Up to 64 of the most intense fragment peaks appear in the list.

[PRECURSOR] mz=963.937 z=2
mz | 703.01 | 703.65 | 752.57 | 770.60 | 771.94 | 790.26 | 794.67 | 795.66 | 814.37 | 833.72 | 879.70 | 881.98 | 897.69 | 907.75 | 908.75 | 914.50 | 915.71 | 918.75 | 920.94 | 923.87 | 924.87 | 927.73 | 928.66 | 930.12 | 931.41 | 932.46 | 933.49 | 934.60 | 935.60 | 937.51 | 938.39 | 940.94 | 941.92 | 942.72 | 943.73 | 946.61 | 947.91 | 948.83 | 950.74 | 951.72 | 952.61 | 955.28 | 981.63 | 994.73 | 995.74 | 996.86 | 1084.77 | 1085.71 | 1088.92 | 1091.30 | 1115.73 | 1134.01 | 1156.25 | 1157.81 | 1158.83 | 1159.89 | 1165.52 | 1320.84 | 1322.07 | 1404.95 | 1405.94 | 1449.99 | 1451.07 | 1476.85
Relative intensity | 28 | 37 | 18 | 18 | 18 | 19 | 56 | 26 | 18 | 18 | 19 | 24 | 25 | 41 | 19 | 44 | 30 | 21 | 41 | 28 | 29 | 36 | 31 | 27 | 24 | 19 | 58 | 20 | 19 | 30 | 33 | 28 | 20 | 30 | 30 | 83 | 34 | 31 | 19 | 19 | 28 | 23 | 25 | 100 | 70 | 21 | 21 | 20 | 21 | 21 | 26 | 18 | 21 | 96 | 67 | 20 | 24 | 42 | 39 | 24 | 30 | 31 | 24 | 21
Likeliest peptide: SSSSEEYYSLDEVIYR [0.99]
Molecular formula: C84H123N19O33
Monoisotopic mass: 1925.8531 Da
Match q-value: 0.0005
Peak labels:
752.57: b_7-H2O
770.60: b_7
790.26: y_12^2+
794.67: y_6
795.66: y_6 isotope
833.72: y_13^2+
907.75: y_7
908.75: y_7 isotope
933.49: b_8
934.60: b_8 isotope
955.28: precursor-H2O^2+
994.73: y_8
995.74: y_8 isotope
1115.73: b_10-H2O
1157.81: y_9
1158.83: y_9 isotope
1320.84: y_10
1449.99: y_11
1451.07: y_11 isotope
1476.85: b_13

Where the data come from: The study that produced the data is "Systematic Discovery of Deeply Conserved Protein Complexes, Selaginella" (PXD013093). Species: Selaginella moellendorffii. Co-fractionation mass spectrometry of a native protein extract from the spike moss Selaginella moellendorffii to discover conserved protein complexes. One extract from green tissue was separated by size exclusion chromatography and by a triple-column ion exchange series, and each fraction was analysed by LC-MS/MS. Enzymatic digestion was performed using trypsin. What were the spectra measured on? Orbitrap Fusion Lumos. Low-resolution MS/MS; allow 0.5 m/z on fragment masses.